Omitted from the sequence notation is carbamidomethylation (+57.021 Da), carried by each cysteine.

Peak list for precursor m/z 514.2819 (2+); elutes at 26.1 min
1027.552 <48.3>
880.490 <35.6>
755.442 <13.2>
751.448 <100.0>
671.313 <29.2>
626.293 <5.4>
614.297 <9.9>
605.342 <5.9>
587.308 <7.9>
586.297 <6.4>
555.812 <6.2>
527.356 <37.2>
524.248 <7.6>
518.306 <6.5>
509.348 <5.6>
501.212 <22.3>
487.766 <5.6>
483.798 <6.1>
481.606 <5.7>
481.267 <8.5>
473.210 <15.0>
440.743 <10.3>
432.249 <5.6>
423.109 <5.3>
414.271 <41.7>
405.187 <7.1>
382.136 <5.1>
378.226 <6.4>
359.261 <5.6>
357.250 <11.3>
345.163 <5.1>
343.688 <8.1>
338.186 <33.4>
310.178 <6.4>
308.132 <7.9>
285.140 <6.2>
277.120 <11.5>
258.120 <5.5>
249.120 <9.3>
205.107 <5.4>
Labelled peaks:
357.250  y3+
414.271  y4+
527.356  y5+
751.448  y7+
880.490  y8+
440.743  y8++
277.120  b2+
501.212  b4+
614.297  b5+
671.313  b6+
249.120  a2+
586.297  a5+
1027.552  precursor+
Best candidate: FESHLGPLK [99%]
Mods: none; Error: -0.6 ppm; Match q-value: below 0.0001; Precursor neutral mass: 1026.549 Da

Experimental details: Sample origin: Caulobacter vibrioides NA1000. Experimental condition: strain: NA1000; material: whole cells. Enzyme used for proteolysis: trypsin. Acquisition was done on timsTOF Pro.